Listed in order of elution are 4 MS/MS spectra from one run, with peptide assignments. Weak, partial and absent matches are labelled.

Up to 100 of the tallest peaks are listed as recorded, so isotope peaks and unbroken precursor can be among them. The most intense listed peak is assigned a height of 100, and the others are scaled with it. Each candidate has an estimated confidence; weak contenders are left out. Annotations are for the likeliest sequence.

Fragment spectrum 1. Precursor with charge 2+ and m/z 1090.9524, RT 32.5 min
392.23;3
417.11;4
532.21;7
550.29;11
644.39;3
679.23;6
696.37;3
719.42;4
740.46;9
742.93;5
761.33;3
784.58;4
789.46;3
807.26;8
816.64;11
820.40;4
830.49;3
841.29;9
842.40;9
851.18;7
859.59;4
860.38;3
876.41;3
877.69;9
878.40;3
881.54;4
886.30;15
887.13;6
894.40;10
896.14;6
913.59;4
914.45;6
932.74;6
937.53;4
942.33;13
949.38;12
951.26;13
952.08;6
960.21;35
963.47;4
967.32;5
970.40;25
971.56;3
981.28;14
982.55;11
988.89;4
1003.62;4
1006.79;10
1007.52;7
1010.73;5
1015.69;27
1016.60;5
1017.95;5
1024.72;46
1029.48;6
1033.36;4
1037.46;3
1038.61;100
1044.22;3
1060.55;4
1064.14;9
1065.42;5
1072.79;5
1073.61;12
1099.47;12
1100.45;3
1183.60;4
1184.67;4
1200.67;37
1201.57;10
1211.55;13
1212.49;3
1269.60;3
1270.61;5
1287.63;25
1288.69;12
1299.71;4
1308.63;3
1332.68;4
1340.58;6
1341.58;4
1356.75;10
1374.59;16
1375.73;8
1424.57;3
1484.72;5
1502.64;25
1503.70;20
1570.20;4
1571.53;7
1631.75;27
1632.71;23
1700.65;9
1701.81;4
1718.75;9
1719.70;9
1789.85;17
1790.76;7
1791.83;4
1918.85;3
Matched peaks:
mz,ion
392.23,y3
550.29,y5
679.23,y6
807.26,y7
894.40,y8
981.28,y9
1211.55,y11
1340.58,y12
740.46,b6
841.29,b7
970.40,b8
1099.47,b9
1200.67,b10
1287.63,b11
1374.59,b12
1502.64,b13
1631.75,b14
816.64,b14²⁺
1718.75,b15
1789.85,b16
1918.85,b17
960.21,b17²⁺
1024.72,b18²⁺
532.21,y5-H2O
789.46,y7-H2O
876.41,y8-H2O
963.47,y9-H2O
1065.42,y10-NH3
1424.57,y13-NH3
1183.60,b10-NH3
1269.60,b11-H2O
1270.61,b11-NH3
1356.75,b12-H2O
1484.72,b13-H2O
1700.65,b15-H2O
942.33,a8
971.56,b8 13C
1100.45,b9 13C
1184.67,b10-NH3 13C
1201.57,b10 13C
1212.49,y11 13C
1288.69,b11 13C
1341.58,y12 13C
1375.73,b12 13C
1503.70,b13 13C
1632.71,b14 13C
1719.70,b15 13C
1790.76,b16 13C
Rank 1: [+57.0215]-KPAQEETEETSSQESAEED (0.30); or K[+57.0215]PAQEETEETSSQESAEED (0.20); or KPAQE[+57.0215]ETEETSSQESAEED (0.05); or KPAQEE[+57.0215]TEETSSQESAEED (0.05)
Same sequence; the site is what is uncertain.
Precursor neutral mass: 2179.890 Da

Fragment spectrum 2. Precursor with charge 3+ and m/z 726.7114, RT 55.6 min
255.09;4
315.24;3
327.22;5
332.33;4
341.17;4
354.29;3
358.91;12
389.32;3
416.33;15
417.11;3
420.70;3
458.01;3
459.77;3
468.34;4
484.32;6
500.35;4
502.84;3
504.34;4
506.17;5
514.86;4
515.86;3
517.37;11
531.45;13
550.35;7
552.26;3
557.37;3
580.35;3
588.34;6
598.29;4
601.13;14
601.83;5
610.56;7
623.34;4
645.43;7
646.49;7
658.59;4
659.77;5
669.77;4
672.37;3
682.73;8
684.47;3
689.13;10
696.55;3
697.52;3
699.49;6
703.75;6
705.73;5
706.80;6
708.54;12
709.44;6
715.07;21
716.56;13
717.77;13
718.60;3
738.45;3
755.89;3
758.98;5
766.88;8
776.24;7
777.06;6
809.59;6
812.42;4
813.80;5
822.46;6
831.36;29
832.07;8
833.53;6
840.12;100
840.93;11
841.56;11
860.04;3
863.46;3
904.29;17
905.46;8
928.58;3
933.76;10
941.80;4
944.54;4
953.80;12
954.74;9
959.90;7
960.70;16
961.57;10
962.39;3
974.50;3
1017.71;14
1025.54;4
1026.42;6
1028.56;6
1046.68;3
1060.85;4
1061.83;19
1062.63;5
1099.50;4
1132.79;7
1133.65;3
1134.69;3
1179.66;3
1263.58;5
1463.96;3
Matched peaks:
mz,ion
416.33,y3
517.37,y4
645.43,y5
716.56,y6
358.91,y6²⁺
960.70,y8
1061.83,y9
531.45,y9²⁺
1132.79,y10
840.12,y16²⁺
904.29,y17²⁺
953.80,y18²⁺
689.13,y20³⁺
812.42,b9
1046.68,b11
354.29,b4-H2O
738.45,b8-NH3
831.36,y7 or b17²⁺
961.57,y8 13C
1062.63,y9 13C
1133.65,y10 13C
Rank 1: [+57.0215]-GGTVKPASGFSATEDAQTLRK (0.65)
Precursor neutral mass: 2177.112 Da

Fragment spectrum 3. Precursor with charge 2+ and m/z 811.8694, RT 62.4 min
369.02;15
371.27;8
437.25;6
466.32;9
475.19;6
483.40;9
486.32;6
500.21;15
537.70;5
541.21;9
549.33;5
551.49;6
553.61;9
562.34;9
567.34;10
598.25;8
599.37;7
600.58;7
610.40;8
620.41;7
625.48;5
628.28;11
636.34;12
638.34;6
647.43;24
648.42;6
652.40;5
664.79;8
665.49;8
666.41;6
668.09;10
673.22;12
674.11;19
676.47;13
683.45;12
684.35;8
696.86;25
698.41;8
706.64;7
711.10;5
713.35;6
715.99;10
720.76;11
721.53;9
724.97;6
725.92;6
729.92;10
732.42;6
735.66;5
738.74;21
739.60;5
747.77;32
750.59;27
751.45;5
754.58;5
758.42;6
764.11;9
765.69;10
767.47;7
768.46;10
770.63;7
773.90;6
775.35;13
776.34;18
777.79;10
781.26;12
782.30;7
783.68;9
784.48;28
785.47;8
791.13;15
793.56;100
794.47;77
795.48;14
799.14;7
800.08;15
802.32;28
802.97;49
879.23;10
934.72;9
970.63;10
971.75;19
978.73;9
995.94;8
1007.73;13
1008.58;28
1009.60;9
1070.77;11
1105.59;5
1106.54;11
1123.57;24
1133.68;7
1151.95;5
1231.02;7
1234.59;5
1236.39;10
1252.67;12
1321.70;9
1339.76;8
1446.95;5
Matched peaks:
mz,ion
371.27,y3
750.59,y6
1008.58,y8
747.77,y12²⁺
1252.67,b10
1339.76,b11
732.42,y6-H2O
598.25,b5-NH3
1234.59,b10-H2O
1321.70,b11-H2O
483.40,b4-NH3 or y4-NH3
500.21,b4 or y4
562.34,y9²⁺ or b9²⁺
1106.54,b9-NH3 or y9-NH3
1123.57,y9 or b9
802.97,precursor-H2O²⁺
751.45,y6 13C
1009.60,y8 13C
Rank 1: EEQLDEEHLESHK (0.99)
PTMs: none
Mass error: +1.4 ppm
Cleavages seen: 5 of 12
Precursor neutral mass: 1621.724 Da

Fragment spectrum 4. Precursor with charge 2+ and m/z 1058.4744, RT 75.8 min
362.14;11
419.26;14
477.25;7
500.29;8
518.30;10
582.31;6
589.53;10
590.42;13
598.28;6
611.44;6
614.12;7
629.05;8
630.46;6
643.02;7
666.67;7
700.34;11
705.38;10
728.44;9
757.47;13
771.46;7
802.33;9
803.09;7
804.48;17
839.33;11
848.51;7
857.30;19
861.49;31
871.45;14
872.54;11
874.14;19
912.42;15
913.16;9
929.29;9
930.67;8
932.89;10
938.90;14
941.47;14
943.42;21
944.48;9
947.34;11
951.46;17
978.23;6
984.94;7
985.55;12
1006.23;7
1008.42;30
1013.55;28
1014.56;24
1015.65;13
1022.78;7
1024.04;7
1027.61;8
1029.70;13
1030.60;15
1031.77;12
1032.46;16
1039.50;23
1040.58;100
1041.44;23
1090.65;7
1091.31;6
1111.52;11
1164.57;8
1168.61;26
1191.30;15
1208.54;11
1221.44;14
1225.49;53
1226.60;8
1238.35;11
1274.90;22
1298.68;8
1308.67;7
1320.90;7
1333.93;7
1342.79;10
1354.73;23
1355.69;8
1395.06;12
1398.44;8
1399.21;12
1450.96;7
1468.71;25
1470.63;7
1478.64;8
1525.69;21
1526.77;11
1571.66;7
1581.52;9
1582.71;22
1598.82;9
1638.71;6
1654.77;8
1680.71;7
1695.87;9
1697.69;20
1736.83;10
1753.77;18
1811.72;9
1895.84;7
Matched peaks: nothing assigned
Rank 1: unassigned
Precursor neutral mass: 2114.934 Da

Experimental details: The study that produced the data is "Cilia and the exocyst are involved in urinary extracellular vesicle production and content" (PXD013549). This one is from Canis lupus familiaris. EVs from conditioned medium isolated by differential ultracentrifugation (143,000 x g); reduced, alkylated, trypsin-digested with deoxycholate, Strata-X cleanup; nano-LC C18 5–50% acetonitrile gradient on Orbitrap Elite. The sample: strain: MDCK; material: extracellular vesicles from conditioned medium; medium: MEM with 5% exosome-depleted FBS; extract: ultracentrifugation pellet, tryptic digest. Proteins were proteolysed with trypsin. Spectra from LTQ Orbitrap Elite. MS2 resolution: low (0.5 m/z tolerance).